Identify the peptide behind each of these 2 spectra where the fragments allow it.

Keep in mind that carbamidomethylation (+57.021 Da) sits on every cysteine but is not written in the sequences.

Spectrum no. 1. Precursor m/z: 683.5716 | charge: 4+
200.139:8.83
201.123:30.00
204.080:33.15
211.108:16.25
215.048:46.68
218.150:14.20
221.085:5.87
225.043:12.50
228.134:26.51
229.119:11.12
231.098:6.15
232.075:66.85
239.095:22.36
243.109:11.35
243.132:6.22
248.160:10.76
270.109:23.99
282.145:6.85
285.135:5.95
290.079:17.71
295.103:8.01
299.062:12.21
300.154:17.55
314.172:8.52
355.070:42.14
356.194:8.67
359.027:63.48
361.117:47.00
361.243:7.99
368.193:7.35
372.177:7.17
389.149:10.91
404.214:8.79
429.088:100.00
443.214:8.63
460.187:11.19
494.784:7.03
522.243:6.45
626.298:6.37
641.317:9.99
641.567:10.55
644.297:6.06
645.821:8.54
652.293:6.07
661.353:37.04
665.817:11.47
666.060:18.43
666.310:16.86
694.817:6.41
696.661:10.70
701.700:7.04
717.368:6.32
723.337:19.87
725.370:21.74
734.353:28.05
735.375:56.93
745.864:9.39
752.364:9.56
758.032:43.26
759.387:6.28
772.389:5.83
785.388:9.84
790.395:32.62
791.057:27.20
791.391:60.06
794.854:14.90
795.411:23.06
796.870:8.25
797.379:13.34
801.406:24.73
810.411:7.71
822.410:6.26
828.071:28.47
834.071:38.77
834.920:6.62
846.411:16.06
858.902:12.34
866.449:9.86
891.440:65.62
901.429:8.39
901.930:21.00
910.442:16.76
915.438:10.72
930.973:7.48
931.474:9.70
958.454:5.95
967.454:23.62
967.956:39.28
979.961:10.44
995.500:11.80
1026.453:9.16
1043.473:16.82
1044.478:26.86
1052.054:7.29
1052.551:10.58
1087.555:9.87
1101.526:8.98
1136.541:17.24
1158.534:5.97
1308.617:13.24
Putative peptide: ACEVALEEIKAETEKQS(ph)PPHGEAK
Confidence in the match: 0.90
Not ruled out: ACEVALEEIKAET(ph)EKQSPPHGEAK, probability 0.10
Positional isomers that this scan does not fully resolve.
PTMs: phosphorylation on S17 | Backbone bonds with an ion: 15 of 23 | Measured neutral mass: 2730.257 Da | Order taken from the database: E8-I9, A11-E12, T13-E14, K15-Q16, P18-H20, G21-E22, A23-K24
Ions assigned, assuming the first:
mz,ion
200.139,y2-H2O
201.123,y2-NH3
204.080,a2
218.150,y2
232.075,b2
282.145,int EVA-H2O
300.154,int EVA
314.172,int ALE
361.117,b3
368.193,y7 2+
372.177,int LEE
389.149,int CEV
404.214,y4
443.214,int ALEE
460.187,b4
626.298,b6-H2O
644.297,b6
645.821,y12-H3PO4 2+
665.817,y23 4+
666.060,y23 4+ isotope
666.310,b17 3+
694.817,y12 2+
696.661,y18 3+
717.368,y7-H2O
734.353,y19 3+
735.375,y7
745.864,y14-H3PO4 2+
758.032,y20 3+
791.057,y21 3+
791.391,y21 3+ isotope
794.854,y14 2+
834.071,y22 3+
858.902,y15 2+
866.449,y16-H3PO4 2+
915.438,b16 2+
930.973,y17-H3PO4 2+
931.474,y17-H3PO4 2+ isotope
979.961,y17 2+
995.500,y18-H3PO4 2+
1044.478,y18 2+
1052.054,y19-H3PO4 2+
1052.551,y19-H3PO4 2+ isotope
1087.555,y20-H3PO4 2+
1136.541,y20 2+
1158.534,y10

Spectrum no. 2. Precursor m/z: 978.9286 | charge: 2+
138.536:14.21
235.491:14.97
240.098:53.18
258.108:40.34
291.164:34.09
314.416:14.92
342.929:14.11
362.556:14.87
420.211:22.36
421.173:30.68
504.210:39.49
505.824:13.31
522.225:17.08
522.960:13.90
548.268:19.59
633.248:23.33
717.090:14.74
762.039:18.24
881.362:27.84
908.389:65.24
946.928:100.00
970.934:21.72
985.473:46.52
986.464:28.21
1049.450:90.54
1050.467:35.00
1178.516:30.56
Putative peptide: not identified
Measured neutral mass: 1955.843 Da

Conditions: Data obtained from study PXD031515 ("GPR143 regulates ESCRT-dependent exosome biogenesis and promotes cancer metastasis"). Species: Homo sapiens. Instrument for these spectra: Q Exactive.